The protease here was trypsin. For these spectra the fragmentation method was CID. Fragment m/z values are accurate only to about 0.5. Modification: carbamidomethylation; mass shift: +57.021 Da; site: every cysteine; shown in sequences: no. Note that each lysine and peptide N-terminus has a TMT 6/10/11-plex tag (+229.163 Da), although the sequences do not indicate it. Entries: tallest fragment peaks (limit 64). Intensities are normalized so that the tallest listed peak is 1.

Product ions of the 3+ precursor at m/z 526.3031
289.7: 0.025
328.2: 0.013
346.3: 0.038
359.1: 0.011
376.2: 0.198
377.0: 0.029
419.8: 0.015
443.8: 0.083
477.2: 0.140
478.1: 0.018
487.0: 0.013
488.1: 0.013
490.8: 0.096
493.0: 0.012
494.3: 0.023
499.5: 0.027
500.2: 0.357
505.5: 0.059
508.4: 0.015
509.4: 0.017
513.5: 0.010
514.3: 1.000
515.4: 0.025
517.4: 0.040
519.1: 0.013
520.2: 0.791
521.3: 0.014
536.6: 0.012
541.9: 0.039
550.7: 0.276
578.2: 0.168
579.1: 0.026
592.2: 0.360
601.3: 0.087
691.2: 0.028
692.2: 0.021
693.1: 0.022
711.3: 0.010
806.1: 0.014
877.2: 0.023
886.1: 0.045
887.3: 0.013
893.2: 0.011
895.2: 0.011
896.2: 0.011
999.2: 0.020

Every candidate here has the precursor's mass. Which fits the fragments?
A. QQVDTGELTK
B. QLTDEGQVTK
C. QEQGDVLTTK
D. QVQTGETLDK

Which one? C, QEQGDVLTTK. Matching the b and y ions to the spectrum gives 3 for A, 2 for B, 9 for C and 2 for D.

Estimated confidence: 99%
Annotation: 376.2 y1, 477.2 y2, 578.2 y3, 289.7 y3^2+, 691.2 y4, 346.3 y4^2+, 886.1 b6, 443.8 b6^2+, 500.2 b7^2+, 550.7 b8^2+, 592.2 b9-H2O^2+, 601.3 b9^2+ or y9-H2O^2+, 520.2 precursor-H2O^3+, 377.0 y1 iso1, 478.1 y2 iso1, 579.1 y3 iso1, 887.3 b6 iso1